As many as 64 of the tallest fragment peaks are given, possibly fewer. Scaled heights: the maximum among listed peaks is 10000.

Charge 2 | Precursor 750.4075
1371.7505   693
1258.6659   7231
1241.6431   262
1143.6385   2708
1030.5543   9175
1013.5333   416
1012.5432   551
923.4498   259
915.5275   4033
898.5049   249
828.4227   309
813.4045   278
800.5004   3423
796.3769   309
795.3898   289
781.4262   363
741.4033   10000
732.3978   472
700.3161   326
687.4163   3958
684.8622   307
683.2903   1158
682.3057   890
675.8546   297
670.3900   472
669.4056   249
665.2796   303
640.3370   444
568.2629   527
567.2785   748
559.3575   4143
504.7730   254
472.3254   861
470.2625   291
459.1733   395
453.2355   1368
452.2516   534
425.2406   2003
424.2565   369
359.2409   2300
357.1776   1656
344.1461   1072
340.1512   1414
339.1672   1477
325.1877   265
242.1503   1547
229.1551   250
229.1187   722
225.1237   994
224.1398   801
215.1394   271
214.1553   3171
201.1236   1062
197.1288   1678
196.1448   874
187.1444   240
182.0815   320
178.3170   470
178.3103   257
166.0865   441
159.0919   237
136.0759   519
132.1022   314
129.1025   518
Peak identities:
- 132.1022: y1 +L
- 359.2409: y3 +RA
- 472.3254: y4 +I
- 559.3575: y5 +S
- 687.4163: y6 +Q
- 800.5004: y7 +L
- 915.5275: y8 +D
- 1030.5543: y9 +D
- 1143.6385: y10 +I
- 1258.6659: y11 +D
- 1371.7505: y12 +L
- 242.1503: b2 +QL
- 357.1776: b3 +D
- 470.2625: b4 +I
- 700.3161: b6 +DD
- 813.4045: b7 +L
- 684.8622: b12++
- 669.4056: y6-H2O
- 670.3900: y6-NH3
- 898.5049: y8-NH3
- 1012.5432: y9-H2O
- 1013.5333: y9-NH3
- 1241.6431: y11-NH3
- 224.1398: b2-H2O
- 225.1237: b2-NH3
- 339.1672: b3-H2O
- 340.1512: b3-NH3
- 452.2516: b4-H2O
- 453.2355: b4-NH3
- 567.2785: b5-H2O
- 568.2629: b5-NH3
- 682.3057: b6-H2O
- 683.2903: b6-NH3
- 795.3898: b7-H2O
- 796.3769: b7-NH3
- 923.4498: b8-H2O
- 640.3370: b11-H2O++
- 675.8546: b12-H2O++
- 214.1553: a2
- 741.4033: p-H2O++
- 201.1236: SI internal
- 229.1187: LD internal
- 344.1461: DID internal
- 459.1733: DIDD internal
Ranked matches:
* QLDIDDLQSIRAL, very strong
Molecular formula: C64H110N18O23
Precursor mass error: +0.9 ppm
Share of listed intensity explained: 88%
Backbone bonds with an ion: 11 of 12
Order not fixed by the main ion series: R11-A12

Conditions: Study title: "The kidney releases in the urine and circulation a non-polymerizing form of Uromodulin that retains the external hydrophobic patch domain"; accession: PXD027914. The origin of the sample is Homo sapiens. Conditions of this sample: method: Orbitrap Fusion Lumos, chymotrypsin digest, EThcD. Protein cleavage by chymotrypsin. Ion dissociation was performed by HCD.